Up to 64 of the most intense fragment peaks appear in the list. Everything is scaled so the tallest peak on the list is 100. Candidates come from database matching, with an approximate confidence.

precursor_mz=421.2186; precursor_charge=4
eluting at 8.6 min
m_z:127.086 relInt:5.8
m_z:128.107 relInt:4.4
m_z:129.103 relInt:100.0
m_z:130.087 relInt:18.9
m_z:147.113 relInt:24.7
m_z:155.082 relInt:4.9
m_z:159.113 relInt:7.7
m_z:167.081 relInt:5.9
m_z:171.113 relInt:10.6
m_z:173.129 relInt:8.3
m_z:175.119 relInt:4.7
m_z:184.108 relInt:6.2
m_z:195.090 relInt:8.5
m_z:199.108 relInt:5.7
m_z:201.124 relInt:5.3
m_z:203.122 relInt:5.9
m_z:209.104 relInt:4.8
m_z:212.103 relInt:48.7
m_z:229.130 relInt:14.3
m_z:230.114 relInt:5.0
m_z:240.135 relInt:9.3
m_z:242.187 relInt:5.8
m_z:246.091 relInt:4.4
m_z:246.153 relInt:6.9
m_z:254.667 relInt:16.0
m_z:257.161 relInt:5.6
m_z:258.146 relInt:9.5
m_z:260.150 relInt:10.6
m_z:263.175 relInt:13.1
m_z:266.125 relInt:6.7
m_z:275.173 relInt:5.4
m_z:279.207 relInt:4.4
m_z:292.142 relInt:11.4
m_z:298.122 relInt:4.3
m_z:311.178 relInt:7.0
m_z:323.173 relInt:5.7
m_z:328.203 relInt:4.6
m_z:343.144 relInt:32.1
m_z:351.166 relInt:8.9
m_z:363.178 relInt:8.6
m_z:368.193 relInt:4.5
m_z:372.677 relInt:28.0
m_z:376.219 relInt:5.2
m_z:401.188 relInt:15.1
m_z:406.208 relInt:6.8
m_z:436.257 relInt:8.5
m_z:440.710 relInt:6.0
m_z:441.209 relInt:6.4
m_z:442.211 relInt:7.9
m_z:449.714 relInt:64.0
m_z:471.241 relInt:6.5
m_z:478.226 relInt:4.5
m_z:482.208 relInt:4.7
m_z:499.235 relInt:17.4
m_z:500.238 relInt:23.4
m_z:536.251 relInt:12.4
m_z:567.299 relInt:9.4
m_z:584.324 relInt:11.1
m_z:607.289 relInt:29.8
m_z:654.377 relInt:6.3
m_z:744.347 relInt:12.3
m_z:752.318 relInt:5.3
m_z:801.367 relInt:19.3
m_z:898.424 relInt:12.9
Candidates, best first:
1. LKPNMVTPGHAC[Carbamidomethyl]TQK, probability 0.99
Explained intensity: 63% | Taxon: Homo sapiens | Order not shown by the fragments: L1-K2, P3-M5
Ions assigned: y1 (147.113) | y2 (275.173) | y3 (376.219) | y4 (536.251) | y5 (607.289) | y6 (744.347) | y6 2+ (372.677) | y7 (801.367) | y7 2+ (401.188) | y8 (898.424) | y8 2+ (449.714) | y9 2+ (500.238) | b2 (242.187) | b5 (584.324) | y1-H2O (129.103) | y1-NH3 (130.087) | y2-H2O (257.161) | y2-NH3 (258.146) | y8-H2O 2+ (440.710) | b4-NH3 (436.257) | b5-NH3 (567.299) | int(GHA) (266.125) | int(PGH) (292.142) | int(PNM) (343.144) | int(PGHA) (363.178) | int(PNMV) (442.211) | int(KPNM) (471.241) | y8-H2O 2+ isotope (441.209)

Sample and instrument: Organism: Homo sapiens. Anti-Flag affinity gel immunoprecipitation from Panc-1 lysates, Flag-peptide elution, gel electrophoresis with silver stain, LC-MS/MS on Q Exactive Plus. Conditions of this sample: strain: Panc-1; material: pancreatic ductal adenocarcinoma cells; treatment: pull-down with bait Flag-PAI-1; extract: anti-Flag immunoprecipitate. Digestion protease: trypsin. Run on Q Exactive Plus, fragmented with HCD.